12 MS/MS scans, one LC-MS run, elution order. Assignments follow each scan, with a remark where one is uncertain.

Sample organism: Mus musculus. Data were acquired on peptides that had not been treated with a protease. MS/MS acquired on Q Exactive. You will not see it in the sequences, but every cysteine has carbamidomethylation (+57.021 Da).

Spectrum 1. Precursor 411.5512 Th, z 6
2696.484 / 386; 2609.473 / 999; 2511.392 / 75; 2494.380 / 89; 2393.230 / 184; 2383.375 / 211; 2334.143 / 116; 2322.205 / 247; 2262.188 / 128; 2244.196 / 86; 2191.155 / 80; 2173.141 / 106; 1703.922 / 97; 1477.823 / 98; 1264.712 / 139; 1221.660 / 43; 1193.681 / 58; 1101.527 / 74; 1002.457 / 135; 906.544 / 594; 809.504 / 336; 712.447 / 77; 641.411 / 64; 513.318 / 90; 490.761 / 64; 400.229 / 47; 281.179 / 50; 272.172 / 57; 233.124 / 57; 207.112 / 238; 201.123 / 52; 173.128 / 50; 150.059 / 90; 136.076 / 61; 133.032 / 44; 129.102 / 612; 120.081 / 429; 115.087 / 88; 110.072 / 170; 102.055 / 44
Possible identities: {"AATRLFSKKSCIVHRMNKDAM": "strong, 90%"}
PTMs: only the fixed ones
What each peak is: 150.059 (y1), 1002.457 (y8), 1101.527 (y9), 2322.205 (y19), 2393.230 (y20), 400.229 (b4), 513.318 (b5), 2244.196 (b19), 115.087 (a2), 110.072 (imm(H)), 120.081 (imm(F))

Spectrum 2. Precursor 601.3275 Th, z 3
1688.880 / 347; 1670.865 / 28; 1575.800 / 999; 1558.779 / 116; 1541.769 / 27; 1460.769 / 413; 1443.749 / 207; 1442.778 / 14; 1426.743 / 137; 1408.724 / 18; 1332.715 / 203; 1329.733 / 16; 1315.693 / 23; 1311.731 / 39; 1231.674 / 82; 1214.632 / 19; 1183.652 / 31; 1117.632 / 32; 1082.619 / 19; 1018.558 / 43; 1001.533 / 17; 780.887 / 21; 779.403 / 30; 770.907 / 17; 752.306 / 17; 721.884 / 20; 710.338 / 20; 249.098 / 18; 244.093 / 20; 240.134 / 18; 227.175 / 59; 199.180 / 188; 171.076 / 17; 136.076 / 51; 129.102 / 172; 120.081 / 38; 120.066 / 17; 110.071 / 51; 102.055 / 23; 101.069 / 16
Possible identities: {"ILDQTNVSAAAQRRKM": "strong, 90%"}
PTMs: none
What each peak is: 1018.558 (y9), 1117.632 (y10), 1231.674 (y11), 1332.715 (y12), 1460.769 (y13), 1575.800 (y14), 1688.880 (y15), 227.175 (b2), 1001.533 (y9-NH3), 1214.632 (y11-NH3), 1315.693 (y12-NH3), 1442.778 (y13-H2O), 1443.749 (y13-NH3), 721.884 (y13-H2O++), 1558.779 (y14-NH3), 779.403 (y14-H2O++), 1670.865 (y15-H2O), 199.180 (a2), 244.093 (int. DQ)

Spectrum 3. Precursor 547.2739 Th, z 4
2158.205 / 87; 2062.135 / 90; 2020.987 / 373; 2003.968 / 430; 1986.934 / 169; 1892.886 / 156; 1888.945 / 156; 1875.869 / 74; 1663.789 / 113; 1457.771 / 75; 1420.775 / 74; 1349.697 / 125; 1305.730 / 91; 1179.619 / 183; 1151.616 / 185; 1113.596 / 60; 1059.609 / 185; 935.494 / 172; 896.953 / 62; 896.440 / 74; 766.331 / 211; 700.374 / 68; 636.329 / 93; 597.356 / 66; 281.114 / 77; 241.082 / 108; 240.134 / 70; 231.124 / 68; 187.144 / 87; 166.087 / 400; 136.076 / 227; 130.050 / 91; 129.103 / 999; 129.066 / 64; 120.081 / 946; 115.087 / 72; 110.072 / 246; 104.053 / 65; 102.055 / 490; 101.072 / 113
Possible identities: {"KTKYEEEINKRTAAENDF": "weak, 60%"}
What each peak is: 166.087 (y1), 281.114 (y2), 2020.987 (b17), 1888.945 (b16-NH3), 2003.968 (b17-NH3), 102.055 (imm(E)), 120.081 (imm(F)), 136.076 (imm(Y))

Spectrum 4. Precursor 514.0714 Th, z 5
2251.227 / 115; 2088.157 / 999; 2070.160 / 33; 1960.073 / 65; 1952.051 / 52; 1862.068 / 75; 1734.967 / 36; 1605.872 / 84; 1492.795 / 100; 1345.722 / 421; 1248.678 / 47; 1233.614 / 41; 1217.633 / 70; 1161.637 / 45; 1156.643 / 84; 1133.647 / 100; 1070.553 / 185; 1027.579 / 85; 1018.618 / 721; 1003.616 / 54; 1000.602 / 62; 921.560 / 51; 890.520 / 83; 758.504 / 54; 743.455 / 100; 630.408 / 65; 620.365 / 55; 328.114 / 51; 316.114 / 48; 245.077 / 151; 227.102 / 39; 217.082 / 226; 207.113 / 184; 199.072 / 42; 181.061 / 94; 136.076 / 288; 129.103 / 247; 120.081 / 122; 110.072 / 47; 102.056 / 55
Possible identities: {"DEAYPEKKLFPDDPYKKARQK": "very strong, 99%"}
PTMs: none
What each peak is: 630.408 (y5), 758.504 (y6), 921.560 (y7), 1018.618 (y8), 1133.647 (y9), 1248.678 (y10), 1345.722 (y11), 1492.795 (y12), 1605.872 (y13), 1862.068 (y15), 2088.157 (y17), 2251.227 (y18), 1161.637 (y19++), 245.077 (b2), 316.114 (b3), 129.103 (y1-H2O), 2070.160 (y17-H2O), 1217.633 (y20-NH3++), 217.082 (a2), 227.102 (int. PE), 328.114 (int. PDD), 102.056 (imm(E)), 120.081 (imm(F)), 136.076 (imm(Y))

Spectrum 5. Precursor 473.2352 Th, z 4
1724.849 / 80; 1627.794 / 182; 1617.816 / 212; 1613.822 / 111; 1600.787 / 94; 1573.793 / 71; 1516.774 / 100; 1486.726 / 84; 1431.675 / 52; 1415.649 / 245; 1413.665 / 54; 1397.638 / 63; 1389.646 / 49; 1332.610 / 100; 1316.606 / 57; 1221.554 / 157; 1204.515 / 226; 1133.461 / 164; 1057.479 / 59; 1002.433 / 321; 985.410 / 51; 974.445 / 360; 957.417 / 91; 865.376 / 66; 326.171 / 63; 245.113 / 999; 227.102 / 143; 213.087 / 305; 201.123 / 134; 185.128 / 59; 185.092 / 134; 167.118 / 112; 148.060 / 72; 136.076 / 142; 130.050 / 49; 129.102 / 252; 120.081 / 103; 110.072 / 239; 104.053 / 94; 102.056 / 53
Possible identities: {"PDLSSHNNHMAKVLTPE": "very strong, 99%"}
PTMs: none
What each peak is: 148.060 (y1), 245.113 (y2), 213.087 (b2), 326.171 (b3), 865.376 (b8), 1002.433 (b9), 1204.515 (b11), 1332.610 (b12), 1431.675 (b13), 130.050 (y1-H2O), 227.102 (y2-H2O), 985.410 (b9-NH3), 1413.665 (b13-H2O), 1627.794 (b15-H2O), 1724.849 (b16-H2O), 185.092 (a2), 974.445 (a9), 201.123 (int. LS), 102.056 (imm(E)), 104.053 (imm(M)), 110.072 (imm(H))

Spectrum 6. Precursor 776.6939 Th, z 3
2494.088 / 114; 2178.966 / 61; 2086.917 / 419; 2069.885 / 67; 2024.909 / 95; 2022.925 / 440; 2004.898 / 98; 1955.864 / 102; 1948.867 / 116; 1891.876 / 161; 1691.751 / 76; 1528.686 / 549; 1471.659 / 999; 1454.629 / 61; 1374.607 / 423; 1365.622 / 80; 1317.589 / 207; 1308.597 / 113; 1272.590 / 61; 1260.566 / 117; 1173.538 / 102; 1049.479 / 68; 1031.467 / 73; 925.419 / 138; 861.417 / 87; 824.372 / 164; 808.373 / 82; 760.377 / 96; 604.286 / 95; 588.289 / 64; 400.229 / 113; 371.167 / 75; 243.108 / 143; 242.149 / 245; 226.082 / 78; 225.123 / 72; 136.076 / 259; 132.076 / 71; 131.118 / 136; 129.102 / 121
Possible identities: {"LQMGTNRGASQAGMTGYGM(ox)PRQ": "strong, 90%"}
PTMs: oxidation on M19
What each peak is: 400.229 (y3), 604.286 (y5), 824.372 (y7), 925.419 (y8), 1955.864 (y19), 2086.917 (y20), 242.149 (b2), 760.377 (y7-CH4SO), 861.417 (y8-CH4SO), 1049.479 (y10-CH4SO), 1891.876 (y19-CH4SO), 2022.925 (y20-CH4SO), 2069.885 (y20-NH3), 225.123 (b2-NH3), 136.076 (imm(Y))

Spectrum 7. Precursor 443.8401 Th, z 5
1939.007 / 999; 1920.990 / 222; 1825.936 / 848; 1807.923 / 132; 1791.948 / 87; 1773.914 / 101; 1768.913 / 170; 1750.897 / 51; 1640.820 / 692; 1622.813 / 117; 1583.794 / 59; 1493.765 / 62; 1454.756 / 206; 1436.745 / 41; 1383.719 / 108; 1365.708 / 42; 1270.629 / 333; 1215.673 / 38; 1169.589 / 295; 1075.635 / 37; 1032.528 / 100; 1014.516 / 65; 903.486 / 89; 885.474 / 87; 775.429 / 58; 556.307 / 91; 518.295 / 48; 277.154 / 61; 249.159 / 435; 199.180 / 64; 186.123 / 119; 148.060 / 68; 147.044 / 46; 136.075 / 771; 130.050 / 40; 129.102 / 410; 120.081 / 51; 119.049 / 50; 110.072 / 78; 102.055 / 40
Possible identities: {"YILGKGEALTHEQKERLTE": "very strong, 99%"}
PTMs: none
What each peak is: 148.060 (y1), 518.295 (y4), 775.429 (y6), 903.486 (y7), 1032.528 (y8), 1169.589 (y9), 1270.629 (y10), 1383.719 (y11), 1454.756 (y12), 1583.794 (y13), 1640.820 (y14), 1768.913 (y15), 1825.936 (y16), 1939.007 (y17), 277.154 (b2), 130.050 (y1-H2O), 885.474 (y7-H2O), 1014.516 (y8-H2O), 1365.708 (y11-H2O), 1436.745 (y12-H2O), 1622.813 (y14-H2O), 1750.897 (y15-H2O), 1807.923 (y16-H2O), 249.159 (a2), 186.123 (int. GK), 102.055 (imm(E)), 110.072 (imm(H)), 136.075 (imm(Y))

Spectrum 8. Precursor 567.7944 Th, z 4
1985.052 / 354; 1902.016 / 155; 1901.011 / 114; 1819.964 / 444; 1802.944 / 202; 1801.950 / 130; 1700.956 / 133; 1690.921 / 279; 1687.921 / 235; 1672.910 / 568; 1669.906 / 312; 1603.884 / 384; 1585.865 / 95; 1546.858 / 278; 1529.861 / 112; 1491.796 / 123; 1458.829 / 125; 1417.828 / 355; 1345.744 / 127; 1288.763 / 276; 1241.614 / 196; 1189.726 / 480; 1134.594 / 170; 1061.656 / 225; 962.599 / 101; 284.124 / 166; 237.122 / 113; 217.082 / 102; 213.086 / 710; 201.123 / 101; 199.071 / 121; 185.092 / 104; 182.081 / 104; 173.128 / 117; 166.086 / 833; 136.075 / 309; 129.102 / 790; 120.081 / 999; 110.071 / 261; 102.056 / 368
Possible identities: {"LKVLRSQHVQVEEGSEPDAF": "very strong, 98%"}
PTMs: none
What each peak is: 166.086 (y1), 237.122 (y2), 962.599 (b8), 1061.656 (b9), 1189.726 (b10), 1288.763 (b11), 1417.828 (b12), 1546.858 (b13), 1603.884 (b14), 1690.921 (b15), 1819.964 (b16), 1529.861 (b13-NH3), 1585.865 (b14-H2O), 1672.910 (b15-H2O), 1801.950 (b16-H2O), 1802.944 (b16-NH3), 185.092 (int. PD-CO), 199.071 (int. SE-H2O), 213.086 (int. PD), 217.082 (int. SE), 284.124 (int. PDA), 102.056 (imm(E)), 110.071 (imm(H)), 120.081 (imm(F))

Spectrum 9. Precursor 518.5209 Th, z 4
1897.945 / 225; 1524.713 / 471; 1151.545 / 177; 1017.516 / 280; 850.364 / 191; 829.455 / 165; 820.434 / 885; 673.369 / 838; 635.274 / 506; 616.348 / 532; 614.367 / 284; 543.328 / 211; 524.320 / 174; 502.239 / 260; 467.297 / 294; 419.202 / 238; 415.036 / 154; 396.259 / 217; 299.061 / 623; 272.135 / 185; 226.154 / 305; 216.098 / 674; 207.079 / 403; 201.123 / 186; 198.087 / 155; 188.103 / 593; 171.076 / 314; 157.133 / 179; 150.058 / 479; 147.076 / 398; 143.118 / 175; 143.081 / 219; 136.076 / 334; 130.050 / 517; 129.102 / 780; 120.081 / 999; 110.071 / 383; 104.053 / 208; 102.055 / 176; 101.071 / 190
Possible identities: {"RDFTDSQLQEGKHVIGLQ": "strong, 90%"}
PTMs: none
What each peak is: 147.076 (y1), 272.135 (b2), 419.202 (b3), 635.274 (b5), 850.364 (b7), 130.050 (y1-NH3), 502.239 (b4-H2O), 1524.713 (b13-H2O), 101.071 (imm(Q)), 102.055 (imm(E)), 110.071 (imm(H)), 120.081 (imm(F))

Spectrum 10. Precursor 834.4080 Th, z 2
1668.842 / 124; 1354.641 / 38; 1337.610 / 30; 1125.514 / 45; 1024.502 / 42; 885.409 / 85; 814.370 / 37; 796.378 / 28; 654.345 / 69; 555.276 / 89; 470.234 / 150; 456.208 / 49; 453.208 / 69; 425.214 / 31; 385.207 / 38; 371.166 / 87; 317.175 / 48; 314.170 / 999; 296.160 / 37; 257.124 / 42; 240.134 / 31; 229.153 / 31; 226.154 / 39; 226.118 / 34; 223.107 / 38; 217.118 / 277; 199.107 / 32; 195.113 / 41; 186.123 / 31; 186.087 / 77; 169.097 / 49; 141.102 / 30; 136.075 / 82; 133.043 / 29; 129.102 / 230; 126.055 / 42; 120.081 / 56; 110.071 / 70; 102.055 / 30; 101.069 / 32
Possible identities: {"NAANVPAGTEVVCAPPT": "very strong, 99%"}
PTMs: only the fixed ones
What each peak is: 217.118 (y2), 314.170 (y3), 385.207 (y4), 186.087 (b2), 257.124 (b3), 371.166 (b4), 470.234 (b5), 1024.502 (b11), 1354.641 (b14), 102.055 (y1-H2O), 199.107 (y2-H2O), 296.160 (y3-H2O), 453.208 (b5-NH3), 1337.610 (b14-NH3), 141.102 (int. PA-CO), 169.097 (int. PA), 195.113 (int. PP), 226.118 (int. PAG), 456.208 (int. PAGTE), 555.276 (int. PAGTEV), 133.043 (imm(C(cam)))

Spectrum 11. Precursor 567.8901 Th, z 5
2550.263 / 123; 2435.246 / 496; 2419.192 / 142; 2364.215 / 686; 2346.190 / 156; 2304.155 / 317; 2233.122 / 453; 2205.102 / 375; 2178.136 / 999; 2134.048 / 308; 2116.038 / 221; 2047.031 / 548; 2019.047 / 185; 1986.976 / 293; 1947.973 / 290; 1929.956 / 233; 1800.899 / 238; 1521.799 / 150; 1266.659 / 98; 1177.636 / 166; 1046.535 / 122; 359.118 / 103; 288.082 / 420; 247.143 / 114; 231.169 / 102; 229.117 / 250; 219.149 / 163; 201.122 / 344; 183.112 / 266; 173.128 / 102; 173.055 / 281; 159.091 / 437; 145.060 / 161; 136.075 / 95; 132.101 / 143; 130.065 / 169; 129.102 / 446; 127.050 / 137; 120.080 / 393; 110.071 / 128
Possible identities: {"LDGDAWTNRWVESKHKSDFGKFVL": "strong, 90%"}
PTMs: none
What each peak is: 132.101 (y1), 231.169 (y2), 1177.636 (y10), 1521.799 (y13), 2178.136 (y18), 2364.215 (y19), 2435.246 (y20), 2550.263 (y21), 229.117 (b2), 2346.190 (y19-H2O), 201.122 (a2), 145.060 (int. DG-CO), 173.055 (int. DG), 219.149 (int. FV-CO), 247.143 (int. FV), 288.082 (int. DGD), 359.118 (int. DGDA), 110.071 (imm(H)), 120.080 (imm(F)), 159.091 (imm(W))

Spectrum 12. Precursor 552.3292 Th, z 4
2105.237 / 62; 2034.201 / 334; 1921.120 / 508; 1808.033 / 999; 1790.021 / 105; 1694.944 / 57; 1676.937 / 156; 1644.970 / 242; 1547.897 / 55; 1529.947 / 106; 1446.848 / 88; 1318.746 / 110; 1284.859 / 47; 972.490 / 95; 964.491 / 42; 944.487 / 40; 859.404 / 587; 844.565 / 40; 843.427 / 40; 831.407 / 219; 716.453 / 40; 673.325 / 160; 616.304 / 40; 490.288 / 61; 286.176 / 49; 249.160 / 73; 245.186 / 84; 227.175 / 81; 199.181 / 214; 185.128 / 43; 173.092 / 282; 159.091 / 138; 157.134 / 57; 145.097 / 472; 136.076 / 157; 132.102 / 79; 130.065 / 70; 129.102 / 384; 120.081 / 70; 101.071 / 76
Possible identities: {"TALLYDNMKKALKLLKTEL": "very strong, 99%"}
PTMs: none
What each peak is: 132.102 (y1), 490.288 (y4), 716.453 (y6), 1284.859 (y11), 1529.947 (y13), 1644.970 (y14), 1808.033 (y15), 1921.120 (y16), 2034.201 (y17), 2105.237 (y18), 173.092 (b2), 286.176 (b3), 1790.021 (y15-H2O), 145.097 (a2), 157.134 (int. AL-CO), 185.128 (int. AL), 199.181 (int. LL-CO), 227.175 (int. LL), 136.076 (imm(Y))